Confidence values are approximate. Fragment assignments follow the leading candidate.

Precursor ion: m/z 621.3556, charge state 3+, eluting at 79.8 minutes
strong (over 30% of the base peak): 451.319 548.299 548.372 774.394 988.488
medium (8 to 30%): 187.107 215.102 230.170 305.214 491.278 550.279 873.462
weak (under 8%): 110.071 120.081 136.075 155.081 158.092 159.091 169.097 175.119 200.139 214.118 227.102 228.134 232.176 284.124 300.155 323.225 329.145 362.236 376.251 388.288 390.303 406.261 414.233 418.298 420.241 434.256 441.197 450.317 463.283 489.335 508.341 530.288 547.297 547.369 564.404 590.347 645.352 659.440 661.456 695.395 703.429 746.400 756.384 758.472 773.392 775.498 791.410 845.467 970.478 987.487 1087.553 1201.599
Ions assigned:
155.081	internal GP
187.107	internal VD-CO
200.139	internal NL-CO
214.118	internal VN
215.102	internal VD
227.102	internal PE
228.134	internal NL
284.124	internal EGP
305.214	intact tag
329.145	internal DVN
362.236	b1
441.197	internal PEVD
451.319	y1
463.283	a2
491.278	b2
530.288	b3-H2O
548.299	b3
548.372	y2
645.352	b4
661.456	y3
746.400	a5
756.384	b5-H2O
758.472	y4-NH3
774.394	b5
775.498	y4
845.467	a6
873.462	b6
970.478	b7-H2O
988.488	b7
1087.553	b8
1201.599	b9
Top candidate: (+304.21)-GEGPEVDVNLPK(+304.21), 0.99
Molecular formula: C70[13C]14H138N16[15N]4O26 | Calculated mass: 1861.0442 Da | Backbone bonds with an ion: 11 of 11 | Species: Mus musculus | Precursor neutral mass: 1861.045 Da

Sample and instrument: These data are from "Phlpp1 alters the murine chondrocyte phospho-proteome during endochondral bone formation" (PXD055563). Origin (species): Mus musculus. Conditions of this sample: material: chondrocytes; extract: total protein (unenriched); fraction: 09. Protein digestion was performed with trypsin. Acquisition was done on Orbitrap Fusion Lumos.